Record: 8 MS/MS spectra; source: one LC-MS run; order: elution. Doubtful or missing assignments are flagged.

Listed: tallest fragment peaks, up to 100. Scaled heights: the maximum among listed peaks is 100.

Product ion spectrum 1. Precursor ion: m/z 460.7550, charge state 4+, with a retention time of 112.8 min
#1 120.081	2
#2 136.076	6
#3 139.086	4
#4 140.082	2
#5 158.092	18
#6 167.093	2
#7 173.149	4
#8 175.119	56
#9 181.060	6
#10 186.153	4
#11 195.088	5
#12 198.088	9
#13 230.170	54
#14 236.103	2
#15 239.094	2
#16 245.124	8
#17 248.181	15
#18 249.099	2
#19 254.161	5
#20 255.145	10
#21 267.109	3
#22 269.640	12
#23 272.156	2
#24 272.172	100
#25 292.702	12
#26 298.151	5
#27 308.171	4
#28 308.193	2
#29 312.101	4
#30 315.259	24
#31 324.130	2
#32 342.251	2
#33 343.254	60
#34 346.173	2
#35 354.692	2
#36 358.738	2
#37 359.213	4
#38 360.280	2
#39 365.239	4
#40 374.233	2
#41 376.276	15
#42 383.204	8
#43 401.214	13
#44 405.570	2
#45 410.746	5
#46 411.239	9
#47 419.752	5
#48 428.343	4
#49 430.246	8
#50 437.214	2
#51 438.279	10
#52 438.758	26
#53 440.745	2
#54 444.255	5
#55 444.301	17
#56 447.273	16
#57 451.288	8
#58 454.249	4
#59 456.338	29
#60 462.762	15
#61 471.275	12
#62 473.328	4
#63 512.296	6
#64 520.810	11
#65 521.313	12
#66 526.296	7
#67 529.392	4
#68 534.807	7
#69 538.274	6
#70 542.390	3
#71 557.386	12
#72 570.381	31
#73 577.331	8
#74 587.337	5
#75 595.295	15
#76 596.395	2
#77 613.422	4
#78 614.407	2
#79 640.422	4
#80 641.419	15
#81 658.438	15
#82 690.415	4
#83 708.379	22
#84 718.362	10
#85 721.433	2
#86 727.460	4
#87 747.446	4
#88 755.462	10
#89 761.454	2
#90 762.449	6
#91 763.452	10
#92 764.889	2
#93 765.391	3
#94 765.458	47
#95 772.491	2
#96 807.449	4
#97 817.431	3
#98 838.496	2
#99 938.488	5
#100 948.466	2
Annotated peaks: 272.17 [y2+]; 343.25 [b1+]; 175.12 [y1+]; 230.17 [tag ion]; 570.38 [b3+]; 456.34 [b2+]; 315.26 [a1+]; 708.38 [y6+]; 158.09 [y1-NH3+]; 595.30 [y5+]; 641.42 [b4+]; 401.21 [y3+]; 269.64 [y4++]; 755.46 [b5+]; 255.15 [y2-NH3+]; 383.20 [y3-H2O+]; 538.27 [y4+]; 254.16 [y2-H2O+]; 298.15 [y5++]; 195.09 [internal GH]; 938.49 [y8+]; 613.42 [a4+]; 308.17 [internal LGH]; 807.45 [y7+]; 428.34 [a2+]; 267.11 [internal HE]; 542.39 [a3+]; 437.21 [internal LGHE]; 324.13 [internal GHE]; 249.10 [internal HE-H2O]; 167.09 [internal GH-CO]; 838.50 [b6-CH4SO+]; 354.69 [y6++]
Interpretation: [+229.1629]-LINANM[+15.9949]MVLGHEPR
ID confidence: 85%
Other contenders: [+229.1629]-LINANMM[+15.9949]VLGHEPR (5%)
Formula: C76[13C]4H135N22[15N]O22S2; Observed mass: 1838.991 Da

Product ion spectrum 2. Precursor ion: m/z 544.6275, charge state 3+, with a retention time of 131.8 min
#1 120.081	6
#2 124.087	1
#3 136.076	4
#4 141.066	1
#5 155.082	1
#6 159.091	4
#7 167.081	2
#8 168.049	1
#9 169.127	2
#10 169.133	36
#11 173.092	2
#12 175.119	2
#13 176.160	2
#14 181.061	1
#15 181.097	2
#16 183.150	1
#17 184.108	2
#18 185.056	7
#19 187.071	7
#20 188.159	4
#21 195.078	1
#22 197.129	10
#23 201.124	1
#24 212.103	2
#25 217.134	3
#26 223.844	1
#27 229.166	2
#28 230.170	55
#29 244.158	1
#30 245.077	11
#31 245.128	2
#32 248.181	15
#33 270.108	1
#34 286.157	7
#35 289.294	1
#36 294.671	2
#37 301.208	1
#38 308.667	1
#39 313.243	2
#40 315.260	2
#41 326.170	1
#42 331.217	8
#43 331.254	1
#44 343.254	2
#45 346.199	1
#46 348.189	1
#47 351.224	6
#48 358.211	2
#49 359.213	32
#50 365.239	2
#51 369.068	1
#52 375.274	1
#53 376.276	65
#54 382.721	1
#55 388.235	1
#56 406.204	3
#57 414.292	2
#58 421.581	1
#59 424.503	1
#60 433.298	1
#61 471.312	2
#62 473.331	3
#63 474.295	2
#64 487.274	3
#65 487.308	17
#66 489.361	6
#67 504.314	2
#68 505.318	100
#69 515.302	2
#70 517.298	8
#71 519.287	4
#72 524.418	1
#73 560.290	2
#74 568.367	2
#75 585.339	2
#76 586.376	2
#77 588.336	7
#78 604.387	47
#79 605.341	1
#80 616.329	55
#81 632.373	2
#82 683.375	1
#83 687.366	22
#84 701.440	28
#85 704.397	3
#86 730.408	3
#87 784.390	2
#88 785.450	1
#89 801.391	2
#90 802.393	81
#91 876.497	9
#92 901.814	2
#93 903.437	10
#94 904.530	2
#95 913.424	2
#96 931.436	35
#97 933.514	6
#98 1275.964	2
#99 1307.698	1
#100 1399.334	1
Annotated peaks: 505.32 [y2+]; 802.39 [b5+]; 376.28 [y1+]; 616.33 [b3+]; 230.17 [tag ion]; 604.39 [y3+]; 169.13 [internal PV-CO]; 931.44 [b6+]; 359.21 [b1+]; 701.44 [y4+]; 687.37 [b4+]; 487.31 [y2-H2O+]; 245.08 [internal DE]; 903.44 [a6+]; 197.13 [internal PV]; 331.22 [a1+]; 517.30 [a2+]; 187.07 [internal AD]; 588.34 [a3+]; 351.22 [y4++]; 159.09 [W immonium]; 913.42 [b6-H2O+]; 784.39 [b5-H2O+]; 586.38 [y3-H2O+]; 326.17 [internal EPV]; 244.16 [y2-H2O++]
Interpretation: [+229.1629]-EWAADEPVEK[+229.1629]
ID confidence: 99%
Formula: C68[13C]8H116N14[15N]2O23; Observed mass: 1630.861 Da

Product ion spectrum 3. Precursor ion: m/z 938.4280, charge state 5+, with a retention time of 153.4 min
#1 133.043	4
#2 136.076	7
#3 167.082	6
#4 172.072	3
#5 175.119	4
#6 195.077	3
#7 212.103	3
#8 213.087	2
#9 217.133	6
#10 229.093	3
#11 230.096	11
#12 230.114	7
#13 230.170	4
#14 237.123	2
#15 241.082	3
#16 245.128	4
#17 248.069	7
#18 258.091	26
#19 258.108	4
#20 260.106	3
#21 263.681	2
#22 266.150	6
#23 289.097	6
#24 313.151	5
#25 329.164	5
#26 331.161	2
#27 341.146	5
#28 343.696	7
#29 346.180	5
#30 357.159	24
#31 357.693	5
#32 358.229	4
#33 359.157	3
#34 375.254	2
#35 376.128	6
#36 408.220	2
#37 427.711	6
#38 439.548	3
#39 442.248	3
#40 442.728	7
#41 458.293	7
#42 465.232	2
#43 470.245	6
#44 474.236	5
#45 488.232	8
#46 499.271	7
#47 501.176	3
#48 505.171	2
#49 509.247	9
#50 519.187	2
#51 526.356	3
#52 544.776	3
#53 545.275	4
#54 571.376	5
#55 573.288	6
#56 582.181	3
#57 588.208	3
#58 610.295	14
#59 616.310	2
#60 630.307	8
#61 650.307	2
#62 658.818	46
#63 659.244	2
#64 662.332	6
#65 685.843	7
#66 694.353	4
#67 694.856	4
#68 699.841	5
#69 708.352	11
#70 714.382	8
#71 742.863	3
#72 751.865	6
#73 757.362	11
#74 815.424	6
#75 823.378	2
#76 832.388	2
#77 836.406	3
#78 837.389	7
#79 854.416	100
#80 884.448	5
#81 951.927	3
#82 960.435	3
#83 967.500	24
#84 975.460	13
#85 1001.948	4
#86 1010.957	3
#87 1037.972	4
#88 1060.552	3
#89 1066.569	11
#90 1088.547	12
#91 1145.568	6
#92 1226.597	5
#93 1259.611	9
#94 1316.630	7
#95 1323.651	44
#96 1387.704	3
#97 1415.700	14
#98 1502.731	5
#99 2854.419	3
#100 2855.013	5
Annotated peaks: 854.42 [y7+]; 1323.65 [y11+]; 357.16 [internal PC[+57.0215]V]; 967.50 [y8+]; 1415.70 [b11-CH4SO+]; 610.30 [y5+]; 975.46 [b6-CH4SO+]; 1088.55 [b7-CH4SO+]; 757.36 [y6+]; 1066.57 [y9+]; 1259.61 [b9-CH4SO+]; 509.25 [y4+]; 488.23 [b2-NH3+]; 714.38 [b4-CH4SO+]; 136.08 [Y immonium]; 1316.63 [b10-CH4SO+]; 837.39 [y7-NH3+]; 470.25 [internal PC[+57.0215]VL]; 815.42 [b5-CH4SO+]; 662.33 [y11++]; 427.71 [y7++]; 1145.57 [b8-CH4SO+]; 376.13 [internal SC[+57.0215]Q]; 346.18 [y3+]; 1226.60 [y10+]; 1502.73 [b12-CH4SO+]; 313.15 [internal TQT-H2O]; 341.15 [internal QET-H2O]; 230.17 [tag ion]; 133.04 [C(cam) immonium]; 358.23 [b1+]; 175.12 [y1+]; 836.41 [y7-H2O+]; 359.16 [internal QET]; 229.09 [internal GNG]; 519.19 [internal C[+57.0215]QET]; 505.17 [internal SC[+57.0215]QE]; 331.16 [internal TQT]
Interpretation: [+229.1629]-QM[+15.9949]LC[+57.0215]TC[+57.0215]LGNGVSC[+57.0215]QETAVTQTYGGNSNGEPC[+57.0215]VLPFTYNGR via the M+2 peak
ID confidence: 70%
Other contenders: [+229.1629]-QM[+15.9949]LC[+57.0215]TC[+57.0215]LGN[+0.9840]GVSC[+57.0215]QETAVTQTYGGNSNGEPC[+57.0215]VLPFTYNGR via the M+1 peak (10%); [+229.1629]-QM[+15.9949]LC[+57.0215]TC[+57.0215]LGNGVSC[+57.0215]QETAVTQTYGGNSN[+0.9840]GEPC[+57.0215]VLPFTYNGR via the M+1 peak (5%)
Observed mass: 4687.104 Da (M+2 peak)

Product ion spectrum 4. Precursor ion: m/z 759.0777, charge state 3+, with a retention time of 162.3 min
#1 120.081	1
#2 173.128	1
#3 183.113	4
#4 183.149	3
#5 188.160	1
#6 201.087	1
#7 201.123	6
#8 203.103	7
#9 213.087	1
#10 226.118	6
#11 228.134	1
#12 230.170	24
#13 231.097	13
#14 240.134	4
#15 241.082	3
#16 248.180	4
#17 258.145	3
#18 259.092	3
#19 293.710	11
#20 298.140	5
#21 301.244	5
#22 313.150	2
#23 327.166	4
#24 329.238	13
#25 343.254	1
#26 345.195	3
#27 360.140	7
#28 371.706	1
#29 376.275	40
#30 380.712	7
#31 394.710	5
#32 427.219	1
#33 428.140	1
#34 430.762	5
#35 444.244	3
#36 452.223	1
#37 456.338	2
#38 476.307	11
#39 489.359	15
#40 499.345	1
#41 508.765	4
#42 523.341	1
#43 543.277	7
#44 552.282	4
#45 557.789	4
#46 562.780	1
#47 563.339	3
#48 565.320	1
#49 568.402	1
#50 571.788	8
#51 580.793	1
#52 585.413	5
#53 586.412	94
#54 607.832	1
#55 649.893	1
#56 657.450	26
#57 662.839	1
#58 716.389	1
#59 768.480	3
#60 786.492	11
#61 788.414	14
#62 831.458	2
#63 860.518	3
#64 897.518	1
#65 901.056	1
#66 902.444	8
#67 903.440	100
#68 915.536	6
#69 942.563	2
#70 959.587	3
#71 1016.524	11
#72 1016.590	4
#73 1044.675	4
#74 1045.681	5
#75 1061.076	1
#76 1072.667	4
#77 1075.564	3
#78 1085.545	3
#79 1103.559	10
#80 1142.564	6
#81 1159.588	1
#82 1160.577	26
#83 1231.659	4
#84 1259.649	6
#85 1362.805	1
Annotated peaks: 903.44 [b7+]; 586.41 [y3+]; 376.28 [y1+]; 1160.58 [b10+]; 657.45 [y4+]; 230.17 [tag ion]; 489.36 [y2+]; 788.41 [b6+]; 231.10 [internal TE]; 329.24 [b1+]; 476.31 [b2+]; 293.71 [y3++]; 786.49 [y5+]; 1016.52 [b8+]; 1103.56 [b9+]; 203.10 [internal TE-CO]; 360.14 [internal TEE]; 201.12 [internal LS]; 915.54 [y6+]; 1142.56 [b10-H2O+]; 1259.65 [b11+]; 301.24 [a1+]; 298.14 [internal EAP]; 1231.66 [a11+]; 240.13 [internal LSG-H2O]; 1016.59 [y7+]; 183.11 [internal LS-H2O]; 241.08 [internal EE-H2O]; 563.34 [b3+]; 1085.55 [b9-H2O+]; 259.09 [internal EE]; 258.15 [internal LSG]; 768.48 [y5-H2O+]; 1075.56 [a9+]; 897.52 [y6-H2O+]; 173.13 [internal LS-CO]; 213.09 [internal TE-H2O]; 201.09 [internal EA]; 120.08 [F immonium]; 568.40 [y3-H2O+]
Interpretation: [+229.1629]-VFSN[-17.0265]GADLSGVTEEAPLK[+229.1629]
ID confidence: 70%
Observed mass: 2274.211 Da

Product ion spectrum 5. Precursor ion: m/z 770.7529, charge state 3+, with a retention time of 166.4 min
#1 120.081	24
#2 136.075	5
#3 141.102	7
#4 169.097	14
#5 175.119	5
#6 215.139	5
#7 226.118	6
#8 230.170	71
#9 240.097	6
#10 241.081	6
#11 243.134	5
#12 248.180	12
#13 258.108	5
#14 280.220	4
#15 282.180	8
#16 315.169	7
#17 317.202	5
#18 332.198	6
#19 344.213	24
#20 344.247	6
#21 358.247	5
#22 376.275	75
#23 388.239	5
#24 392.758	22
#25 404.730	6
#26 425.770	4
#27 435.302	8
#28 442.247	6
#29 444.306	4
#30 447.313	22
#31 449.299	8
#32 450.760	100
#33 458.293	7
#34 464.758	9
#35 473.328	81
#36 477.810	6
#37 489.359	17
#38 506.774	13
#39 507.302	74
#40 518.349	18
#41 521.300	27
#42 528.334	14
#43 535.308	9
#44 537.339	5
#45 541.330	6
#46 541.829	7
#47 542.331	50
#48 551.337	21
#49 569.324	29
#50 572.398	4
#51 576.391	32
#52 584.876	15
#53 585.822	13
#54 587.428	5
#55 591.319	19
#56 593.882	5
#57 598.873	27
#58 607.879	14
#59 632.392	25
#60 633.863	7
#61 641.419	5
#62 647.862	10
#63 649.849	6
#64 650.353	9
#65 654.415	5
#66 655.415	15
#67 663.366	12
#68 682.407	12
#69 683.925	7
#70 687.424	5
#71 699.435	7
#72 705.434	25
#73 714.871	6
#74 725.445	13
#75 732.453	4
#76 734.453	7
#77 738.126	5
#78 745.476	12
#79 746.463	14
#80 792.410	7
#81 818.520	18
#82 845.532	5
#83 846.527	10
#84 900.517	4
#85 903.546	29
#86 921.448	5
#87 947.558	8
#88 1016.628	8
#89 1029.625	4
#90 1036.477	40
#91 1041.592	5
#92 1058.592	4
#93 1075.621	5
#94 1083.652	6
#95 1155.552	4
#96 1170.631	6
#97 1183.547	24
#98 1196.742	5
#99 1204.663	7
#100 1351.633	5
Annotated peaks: 376.28 [y1+]; 230.17 [tag ion]; 542.33 [a3+ M+1]; 576.39 [y3+]; 569.32 [b3+]; 705.43 [y4+]; 344.21 [b1+]; 818.52 [y5+]; 489.36 [y2+]; 655.42 [a4+ M+1]; 682.41 [b4+]; 947.56 [y6+]; 1204.66 [y8+]; 1170.63 [b8-CH4SO+]; 541.33 [a3+]; 1075.62 [y7+]; 1041.59 [b7-CH4SO+]; 687.42 [y4-H2O+]; 654.42 [a4+]; 136.08 [Y immonium]; 1058.59 [y7-NH3+]
Interpretation: [+229.1629]-NPQIM[+15.9949]YLEQELESLK[+229.1629] via the M+1 peak
ID confidence: 99%
Formula: C97[13C]8H171N21[15N]2O32S; Observed mass: 2309.237 Da (M+1 peak)

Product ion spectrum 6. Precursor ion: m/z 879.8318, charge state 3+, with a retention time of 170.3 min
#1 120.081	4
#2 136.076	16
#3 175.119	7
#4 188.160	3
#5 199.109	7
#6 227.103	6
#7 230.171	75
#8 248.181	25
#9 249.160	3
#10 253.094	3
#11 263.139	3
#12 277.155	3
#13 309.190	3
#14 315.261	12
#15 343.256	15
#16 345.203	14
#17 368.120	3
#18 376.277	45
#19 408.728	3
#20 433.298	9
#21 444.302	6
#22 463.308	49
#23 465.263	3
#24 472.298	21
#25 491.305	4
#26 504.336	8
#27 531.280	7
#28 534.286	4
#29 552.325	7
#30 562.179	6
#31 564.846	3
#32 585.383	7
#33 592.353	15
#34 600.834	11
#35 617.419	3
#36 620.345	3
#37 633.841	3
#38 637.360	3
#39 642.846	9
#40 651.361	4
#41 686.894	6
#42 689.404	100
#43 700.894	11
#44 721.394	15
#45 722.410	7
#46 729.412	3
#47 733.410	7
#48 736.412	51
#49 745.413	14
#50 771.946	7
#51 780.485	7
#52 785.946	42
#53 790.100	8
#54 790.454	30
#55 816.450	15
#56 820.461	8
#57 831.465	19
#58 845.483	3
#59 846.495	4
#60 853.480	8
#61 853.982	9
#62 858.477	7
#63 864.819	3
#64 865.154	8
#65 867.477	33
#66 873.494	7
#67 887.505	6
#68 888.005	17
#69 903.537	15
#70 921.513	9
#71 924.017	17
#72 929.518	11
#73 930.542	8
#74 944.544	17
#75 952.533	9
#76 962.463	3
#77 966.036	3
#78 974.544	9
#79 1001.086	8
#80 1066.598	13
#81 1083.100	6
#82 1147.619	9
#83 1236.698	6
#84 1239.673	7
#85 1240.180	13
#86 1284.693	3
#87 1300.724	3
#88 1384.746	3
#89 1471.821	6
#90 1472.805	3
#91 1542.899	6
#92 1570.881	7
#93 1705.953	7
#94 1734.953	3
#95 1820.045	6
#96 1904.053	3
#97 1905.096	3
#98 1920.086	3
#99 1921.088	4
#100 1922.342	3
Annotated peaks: 689.40 [y4+]; 230.17 [tag ion]; 736.41 [b11++]; 463.31 [y2+]; 376.28 [y1+]; 785.95 [b12++]; 867.48 [b13++]; 790.45 [y5+]; 472.30 [b2+]; 924.02 [b14++]; 136.08 [Y immonium]; 592.35 [y3+]; 903.54 [y6+]; 343.26 [b1+]; 816.45 [b5+]; 345.20 [y4++]; 745.41 [b4+]; 1066.60 [y7+]; 315.26 [a1+]; 600.83 [b8++]; 700.89 [b10++]; 974.54 [b15++]; 642.85 [b9-NH3++]; 1147.62 [y18++]; 1570.88 [b12+]; 873.49 [p-H2O+++]; 585.38 [b3+]; 858.48 [b13-H2O++]; 199.11 [internal TP]; 227.10 [internal PE]; 1236.70 [y9+]; 1542.90 [a12+]; 1471.82 [b11+]; 444.30 [a2+]; 1083.10 [y17++]; 651.36 [b9++]; 249.16 [internal YL-CO]; 966.04 [b15-NH3++]; 277.16 [internal YL]; 1284.69 [b9-NH3+]; 263.14 [internal VY]
Interpretation: [+229.1629]-LEIC[+57.0215]ALRDTVAVYLTPESK[+229.1629] via the M+1 peak
ID confidence: 99%
Formula: C112[13C]8H200N26[15N]2O35S; Observed mass: 2636.474 Da (M+1 peak)

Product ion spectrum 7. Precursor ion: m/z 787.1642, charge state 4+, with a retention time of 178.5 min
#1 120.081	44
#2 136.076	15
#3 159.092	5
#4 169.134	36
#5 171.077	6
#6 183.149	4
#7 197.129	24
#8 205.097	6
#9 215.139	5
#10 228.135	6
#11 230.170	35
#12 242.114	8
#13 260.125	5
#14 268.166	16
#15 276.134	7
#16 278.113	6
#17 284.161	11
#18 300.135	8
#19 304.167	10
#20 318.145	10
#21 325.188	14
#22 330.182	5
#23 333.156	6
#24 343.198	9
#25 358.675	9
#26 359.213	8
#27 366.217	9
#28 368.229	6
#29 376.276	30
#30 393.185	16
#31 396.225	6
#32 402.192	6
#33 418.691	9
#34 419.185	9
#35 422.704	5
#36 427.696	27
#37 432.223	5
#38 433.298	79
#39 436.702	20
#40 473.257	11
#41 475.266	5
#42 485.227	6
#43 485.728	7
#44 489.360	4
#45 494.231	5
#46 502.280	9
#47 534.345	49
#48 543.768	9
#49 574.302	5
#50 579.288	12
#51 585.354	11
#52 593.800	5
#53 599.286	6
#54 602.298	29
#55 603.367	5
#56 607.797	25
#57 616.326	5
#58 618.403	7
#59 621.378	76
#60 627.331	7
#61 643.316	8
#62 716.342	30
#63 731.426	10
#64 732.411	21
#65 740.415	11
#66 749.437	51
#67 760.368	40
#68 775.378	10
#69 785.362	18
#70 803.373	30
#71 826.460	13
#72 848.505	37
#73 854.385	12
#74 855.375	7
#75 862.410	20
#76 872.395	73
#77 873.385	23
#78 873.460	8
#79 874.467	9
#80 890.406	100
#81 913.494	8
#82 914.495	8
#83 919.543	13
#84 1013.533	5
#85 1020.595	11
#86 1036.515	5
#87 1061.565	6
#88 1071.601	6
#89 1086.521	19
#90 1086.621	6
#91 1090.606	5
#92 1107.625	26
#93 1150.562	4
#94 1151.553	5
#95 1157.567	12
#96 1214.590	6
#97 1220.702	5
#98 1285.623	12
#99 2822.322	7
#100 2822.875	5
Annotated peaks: 890.41 [b6+]; 433.30 [y2+]; 621.38 [y4+]; 872.40 [b6-H2O+]; 749.44 [y5+]; 534.35 [y3+]; 120.08 [F immonium]; 848.51 [y6+]; 169.13 [internal PV-CO]; 230.17 [tag ion]; 716.34 [b4+]; 803.37 [b5+]; 376.28 [y1+]; 602.30 [b3+]; 1107.63 [y9+]; 197.13 [internal PV]; 873.39 [b6-NH3+]; 732.41 [y5-NH3+]; 862.41 [a6+]; 1086.52 [b8+]; 785.36 [b5-H2O+]; 268.17 [internal PVA]; 325.19 [internal PVAG]; 919.54 [y7+]; 1157.57 [b9+]; 1285.62 [b11+]; 473.26 [b2+]; 1020.60 [y8+]; 284.16 [internal SPV]; 304.17 [internal FGV]; 731.43 [y5-H2O+]; 775.38 [a5+]; 502.28 [y8-NH3++]; 366.22 [y5-H2O++]; 242.11 [internal STA-H2O]; 359.21 [b1+]; 276.13 [internal GAF]; 333.16 [internal GAFG]; 1214.59 [b10+]; 205.10 [internal FG]; 396.23 [internal PVAGA]; 228.14 [internal VQ]; 1220.70 [y10+]; 260.13 [internal STA]; 215.14 [internal TI]; 574.30 [a3+]; 603.37 [y4-H2O+]
Interpretation: [+229.1629]-ENENSSPVAGAFGVFSTISTAVQSTGK[+229.1629] via the M+2 peak
ID confidence: 99%
Formula: C131[13C]8H221N33[15N]2O47; Observed mass: 3144.628 Da (M+2 peak)

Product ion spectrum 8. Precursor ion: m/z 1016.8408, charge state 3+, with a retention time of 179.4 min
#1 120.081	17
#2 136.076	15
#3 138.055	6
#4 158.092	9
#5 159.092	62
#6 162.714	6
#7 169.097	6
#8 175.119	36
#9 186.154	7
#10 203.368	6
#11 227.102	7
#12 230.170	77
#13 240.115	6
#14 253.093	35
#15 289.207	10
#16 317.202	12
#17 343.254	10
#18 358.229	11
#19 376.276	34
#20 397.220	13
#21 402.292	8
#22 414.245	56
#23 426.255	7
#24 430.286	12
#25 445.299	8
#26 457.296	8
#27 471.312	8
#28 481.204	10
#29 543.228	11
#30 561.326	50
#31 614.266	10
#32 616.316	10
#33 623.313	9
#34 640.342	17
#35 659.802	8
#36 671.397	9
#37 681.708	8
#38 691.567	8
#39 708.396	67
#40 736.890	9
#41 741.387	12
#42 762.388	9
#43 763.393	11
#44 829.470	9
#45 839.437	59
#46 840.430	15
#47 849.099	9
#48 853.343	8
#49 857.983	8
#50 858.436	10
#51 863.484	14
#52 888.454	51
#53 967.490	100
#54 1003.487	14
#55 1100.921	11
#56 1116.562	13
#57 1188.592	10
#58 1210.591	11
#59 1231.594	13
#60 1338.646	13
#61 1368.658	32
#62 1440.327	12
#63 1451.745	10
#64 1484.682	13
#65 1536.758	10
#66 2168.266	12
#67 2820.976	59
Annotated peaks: 967.49 [b6+]; 230.17 [tag ion]; 708.40 [b4+]; 159.09 [W immonium]; 839.44 [b5+]; 414.25 [y4+]; 888.45 [y8+]; 561.33 [b3+]; 175.12 [y1+]; 253.09 [internal DH]; 1368.66 [y12+]; 640.34 [y6+]; 120.08 [F immonium]; 1003.49 [y9+]; 1231.59 [y11+]; 397.22 [y4-NH3+]; 1338.65 [b9+]; 1116.56 [y10+]; 430.29 [b2+]; 317.20 [b1+]; 741.39 [y7+]; 1210.59 [b8+]; 289.21 [a1+]; 481.20 [internal LDHD]; 1451.75 [b10+]; 623.31 [y6-NH3+]; 158.09 [y1-NH3+]; 402.29 [a2+]; 227.10 [internal PE]; 169.10 [internal PA]
Interpretation: [+229.1629]-SLMFMQWGQLLDHDLDFTPEPAAR via the M+1 peak
ID confidence: 99%
Formula: C135[13C]4H208N33[15N]O39S2; Observed mass: 3047.501 Da (M+1 peak)

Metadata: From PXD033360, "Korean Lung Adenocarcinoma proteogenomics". Sample source (organism): Homo sapiens. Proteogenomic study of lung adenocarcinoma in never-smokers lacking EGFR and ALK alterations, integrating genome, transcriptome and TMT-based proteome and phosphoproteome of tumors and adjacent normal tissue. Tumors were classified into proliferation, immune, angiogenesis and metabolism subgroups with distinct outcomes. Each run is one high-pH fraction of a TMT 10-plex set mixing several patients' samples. Cryo-pulverized tissue lysed in 8 M urea, reduced, alkylated, LysC/trypsin digested, TMT 10-plex labelled, high-pH reversed-phase fractionated (24 fractions), nanoLC C18 50 cm, 180 min gradient, Q Exactive DDA HCD. The sample: material: lung tissue; clinical group: never-smoker lung adenocarcinoma without EGFR or ALK alteration; extract: tryptic peptides, high-pH reversed-phase fraction, global proteome; fraction: 16. The proteins underwent trypsin digestion. Spectra were acquired by HCD fragmentation; the instrument was Q Exactive.